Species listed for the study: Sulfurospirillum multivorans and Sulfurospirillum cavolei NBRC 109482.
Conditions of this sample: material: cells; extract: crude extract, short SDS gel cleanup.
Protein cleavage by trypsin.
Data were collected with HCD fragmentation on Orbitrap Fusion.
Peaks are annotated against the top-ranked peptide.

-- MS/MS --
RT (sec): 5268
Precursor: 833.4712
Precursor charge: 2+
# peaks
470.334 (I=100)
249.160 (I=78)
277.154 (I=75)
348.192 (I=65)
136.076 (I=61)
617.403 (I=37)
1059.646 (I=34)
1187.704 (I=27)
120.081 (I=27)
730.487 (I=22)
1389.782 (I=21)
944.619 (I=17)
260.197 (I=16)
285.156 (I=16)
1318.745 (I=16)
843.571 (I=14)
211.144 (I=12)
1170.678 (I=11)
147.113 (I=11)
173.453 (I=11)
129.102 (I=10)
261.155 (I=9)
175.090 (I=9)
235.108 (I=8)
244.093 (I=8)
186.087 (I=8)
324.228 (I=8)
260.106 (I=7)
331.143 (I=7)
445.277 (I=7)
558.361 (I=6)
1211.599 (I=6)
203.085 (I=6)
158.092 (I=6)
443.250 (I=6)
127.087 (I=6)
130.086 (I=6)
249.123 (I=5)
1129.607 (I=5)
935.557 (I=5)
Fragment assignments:
* 120.081 = immonium F
* 129.102 = y1-H2O
* 130.086 = y1-NH3
* 136.076 = immonium Y
* 147.113 = y1
* 175.090 = internal-AM-CO
* 203.085 = internal-AM
* 211.144 = internal-PL
* 235.108 = internal-YA
* 244.093 = internal-QD
* 249.160 = a2
* 260.106 = internal-MQ
* 260.197 = y2
* 277.154 = b2
* 324.228 = internal-PLL
* 331.143 = internal-AMQ
* 348.192 = b3
* 443.250 = internal-DTLL
* 470.334 = y4
* 617.403 = y5
* 730.487 = y6
* 843.571 = y7
* 944.619 = y8
* 1059.646 = y9
* 1170.678 = y10-NH3
* 1187.704 = y10
* 1318.745 = y11
* 1389.782 = y12
Top candidate: LYAMQDTLLFPLLK
Probability correct: 0.99
Mods: none; Molecular formula: C80H128N16O20S; Calculated monoisotopic mass: 1664.9212 Da; Mass error: +4.0 ppm; Cleavages seen: 11 of 13; Observed mass: 1664.928 Da
Looks chimeric with: NAVFYGASNFTFDGAYTILAINK, charge 3, m/z 833.09; its peaks: b2 186.087, y2 261.155, b3 285.156, y4 445.277, y5 558.361, y8 935.557